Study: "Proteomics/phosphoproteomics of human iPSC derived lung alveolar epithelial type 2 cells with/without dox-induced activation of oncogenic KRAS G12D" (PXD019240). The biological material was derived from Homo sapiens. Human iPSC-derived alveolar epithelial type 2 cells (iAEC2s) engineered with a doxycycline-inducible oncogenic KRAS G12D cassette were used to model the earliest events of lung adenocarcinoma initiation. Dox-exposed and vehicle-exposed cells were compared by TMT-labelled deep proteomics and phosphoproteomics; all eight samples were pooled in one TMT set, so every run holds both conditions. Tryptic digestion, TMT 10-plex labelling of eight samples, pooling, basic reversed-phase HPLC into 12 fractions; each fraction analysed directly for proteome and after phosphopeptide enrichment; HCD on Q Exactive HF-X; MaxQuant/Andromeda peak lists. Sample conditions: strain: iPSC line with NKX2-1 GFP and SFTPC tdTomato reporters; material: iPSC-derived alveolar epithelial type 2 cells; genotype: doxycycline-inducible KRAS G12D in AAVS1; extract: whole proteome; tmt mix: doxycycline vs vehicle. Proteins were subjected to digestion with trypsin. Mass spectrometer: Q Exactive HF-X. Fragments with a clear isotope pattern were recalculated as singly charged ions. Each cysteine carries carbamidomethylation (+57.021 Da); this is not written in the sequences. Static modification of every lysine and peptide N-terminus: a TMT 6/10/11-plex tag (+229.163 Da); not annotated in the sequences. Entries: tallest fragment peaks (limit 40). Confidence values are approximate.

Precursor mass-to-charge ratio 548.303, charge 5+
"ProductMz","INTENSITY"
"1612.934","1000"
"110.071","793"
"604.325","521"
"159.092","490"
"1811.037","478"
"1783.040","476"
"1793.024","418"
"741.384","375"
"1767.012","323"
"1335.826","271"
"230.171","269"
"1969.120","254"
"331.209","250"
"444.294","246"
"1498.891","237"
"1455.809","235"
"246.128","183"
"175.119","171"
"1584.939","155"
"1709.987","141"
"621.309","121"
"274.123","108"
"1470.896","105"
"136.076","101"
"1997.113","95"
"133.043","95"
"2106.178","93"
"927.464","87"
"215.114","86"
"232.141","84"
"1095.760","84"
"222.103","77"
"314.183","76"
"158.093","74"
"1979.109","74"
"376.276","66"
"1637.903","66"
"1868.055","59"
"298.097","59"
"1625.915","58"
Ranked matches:
1. EFDKKYNPTWHCIVGR (0.99)
Formula: C117[13C]12H196N29[15N]3O31S
Share of listed intensity explained: 88%
Measured neutral mass: 2736.479 Da
What each peak is:
1612.93	b7
110.07	immonium H
604.33	y5
159.09	immonium W
1811.04	b9
1783.04	a9
1793.02	b9-H2O
741.38	y6
1335.83	b5
230.17	tag ion
1969.12	a10
331.21	y3
444.29	y4
1498.89	b6
246.13	int CI-CO
175.12	y1
1584.94	a7
1709.99	b8
621.31	b3
274.12	int CI
1470.90	a6
136.08	immonium Y
1997.11	b10
133.04	immonium C(cam)
927.46	y7
215.11	y2-NH3
232.14	y2
314.18	y3-NH3
158.09	y1-NH3
1979.11	b10-H2O
298.10	int HC